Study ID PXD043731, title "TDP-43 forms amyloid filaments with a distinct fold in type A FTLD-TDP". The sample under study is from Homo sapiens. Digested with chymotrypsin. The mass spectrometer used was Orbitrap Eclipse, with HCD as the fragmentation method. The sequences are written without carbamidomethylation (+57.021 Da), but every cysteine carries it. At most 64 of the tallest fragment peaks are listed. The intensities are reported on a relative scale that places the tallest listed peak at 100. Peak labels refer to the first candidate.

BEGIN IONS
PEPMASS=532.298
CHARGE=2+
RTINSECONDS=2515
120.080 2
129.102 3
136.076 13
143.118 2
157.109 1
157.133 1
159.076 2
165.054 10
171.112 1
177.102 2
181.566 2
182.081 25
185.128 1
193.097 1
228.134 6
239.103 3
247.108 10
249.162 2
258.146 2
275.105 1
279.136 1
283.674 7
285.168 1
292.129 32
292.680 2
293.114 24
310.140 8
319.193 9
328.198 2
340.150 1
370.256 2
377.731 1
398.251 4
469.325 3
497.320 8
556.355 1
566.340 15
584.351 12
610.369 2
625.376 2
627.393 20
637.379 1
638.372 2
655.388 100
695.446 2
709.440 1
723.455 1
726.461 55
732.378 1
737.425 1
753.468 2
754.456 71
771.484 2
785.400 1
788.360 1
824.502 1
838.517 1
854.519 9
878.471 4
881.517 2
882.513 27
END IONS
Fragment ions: 136.076 = immonium Y | 143.118 = internal AV-CO | 159.076 = internal SA | 171.112 = internal AV | 182.081 = y1 | 228.134 = internal VQ | 249.162 = b4^2 | 258.146 = internal VSA | 283.674 = b5-H2O^2 | 285.168 = b2 | 292.129 = y2-H2O | 292.680 = b5^2 | 293.114 = y2-NH3 | 310.140 = y2 | 319.193 = b6-H2O^2 | 328.198 = b6^2 | 370.256 = a3 | 377.731 = b7^2 | 398.251 = b3 | 469.325 = a4 | 497.320 = b4 | 556.355 = a5 | 566.340 = b5-H2O | 584.351 = b5 | 627.393 = a6 | 637.379 = b6-H2O | 655.388 = b6 | 726.461 = a7 | 737.425 = b7-NH3 | 754.456 = b7 | 854.519 = a8 | 882.513 = b8
Putative IDs:
#1 RQIVSAVQY, probability 0.99
Monoisotopic mass: 1062.5822 Da
Explained intensity: 88%
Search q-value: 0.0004
Neutral mass: 1062.581 Da
Order not shown by the fragments: R1-Q2